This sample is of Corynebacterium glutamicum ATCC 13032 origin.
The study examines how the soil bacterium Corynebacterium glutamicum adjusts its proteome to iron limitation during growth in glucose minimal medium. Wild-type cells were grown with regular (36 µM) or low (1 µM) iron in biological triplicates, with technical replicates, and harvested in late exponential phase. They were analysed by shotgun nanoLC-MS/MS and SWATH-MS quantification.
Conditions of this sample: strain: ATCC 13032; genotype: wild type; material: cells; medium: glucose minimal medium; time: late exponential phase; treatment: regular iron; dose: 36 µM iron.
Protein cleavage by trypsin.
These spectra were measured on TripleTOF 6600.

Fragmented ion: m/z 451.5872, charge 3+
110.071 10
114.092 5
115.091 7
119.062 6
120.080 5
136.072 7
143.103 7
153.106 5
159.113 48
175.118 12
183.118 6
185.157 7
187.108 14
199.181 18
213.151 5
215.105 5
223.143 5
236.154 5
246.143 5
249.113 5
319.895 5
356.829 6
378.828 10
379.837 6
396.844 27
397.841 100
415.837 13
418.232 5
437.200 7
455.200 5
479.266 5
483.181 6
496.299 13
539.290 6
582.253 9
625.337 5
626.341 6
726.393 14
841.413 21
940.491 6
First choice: SVLIVDTEHLAR, probability 99%
Mods: none
Elemental formula: C59H101N17O19
Theoretical neutral mass: 1351.7460 Da
Precursor error: -4.6 ppm
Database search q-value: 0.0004
Protein: CRP-like cAMP-activated global transcriptional regulator (glxR, Q79VI7)
Protein's organism: Corynebacterium glutamicum
Measured neutral mass: 1351.740 Da
Assignments: 159.113 a_2; 841.413 y_7; 187.108 b_2; 726.393 y_6; 496.299 y_4; 175.118 y_1; 110.071 H immonium; 483.181 internal DTEH; 940.491 y_8; 625.337 y_5; 479.266 y_4-NH3